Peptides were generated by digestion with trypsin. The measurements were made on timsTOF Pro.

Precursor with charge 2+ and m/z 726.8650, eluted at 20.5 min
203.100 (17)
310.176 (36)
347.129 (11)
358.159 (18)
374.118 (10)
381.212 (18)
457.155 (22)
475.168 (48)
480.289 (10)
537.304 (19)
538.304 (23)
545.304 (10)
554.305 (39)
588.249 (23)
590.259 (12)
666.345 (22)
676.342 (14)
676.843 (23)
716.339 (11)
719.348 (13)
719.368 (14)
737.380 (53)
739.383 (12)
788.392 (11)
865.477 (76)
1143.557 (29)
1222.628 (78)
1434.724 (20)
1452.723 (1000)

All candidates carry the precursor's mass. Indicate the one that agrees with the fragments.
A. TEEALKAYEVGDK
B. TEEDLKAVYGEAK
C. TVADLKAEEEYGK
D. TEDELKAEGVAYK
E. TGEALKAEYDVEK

D (TEDELKAEGVAYK).

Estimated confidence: near certain
Peak assignments: {"310.176": "y2", "381.212": "y3", "537.304": "y5", "666.345": "y6", "737.380": "y7", "865.477": "y8", "554.305": "y10^2+", "1222.628": "y11", "676.342": "y12^2+", "475.168": "b4", "588.249": "b5", "716.339": "b6", "1143.557": "b11", "719.368": "y7-18", "545.304": "y10-18^2+", "457.155": "b4-18", "203.100": "a2", "1452.723": "parent", "358.159": "internal DEL", "374.118": "internal EDE"}